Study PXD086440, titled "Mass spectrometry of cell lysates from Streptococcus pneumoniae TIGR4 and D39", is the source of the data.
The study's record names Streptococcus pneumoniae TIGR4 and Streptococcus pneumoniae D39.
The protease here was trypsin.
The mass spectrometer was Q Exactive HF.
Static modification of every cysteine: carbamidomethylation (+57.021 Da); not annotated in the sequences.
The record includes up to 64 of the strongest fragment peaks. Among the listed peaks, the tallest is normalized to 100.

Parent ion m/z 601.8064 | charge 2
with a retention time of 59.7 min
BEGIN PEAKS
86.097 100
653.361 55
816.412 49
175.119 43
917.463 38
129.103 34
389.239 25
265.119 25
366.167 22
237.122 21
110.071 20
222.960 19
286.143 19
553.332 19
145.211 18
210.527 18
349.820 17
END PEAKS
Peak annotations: 175.119 y(1), 653.361 y(5), 816.412 y(6), 917.463 y(7), 286.143 b(3), 237.122 TY-28 internal, 265.119 TY internal, 366.167 TYT internal, 86.097 Imm-L/I
Best hit: DGLTYTYTIR
Match confidence: fairly high
Molecular formula: C54H83N13O18; Calculated mass: 1201.5979 Da; Mass error: +0.3 ppm; Cleavages seen: 4 of 9; Protein: Oligopeptide-binding protein AliA (aliA, P35592); Position in protein: 90-99; Precursor neutral mass: 1201.598 Da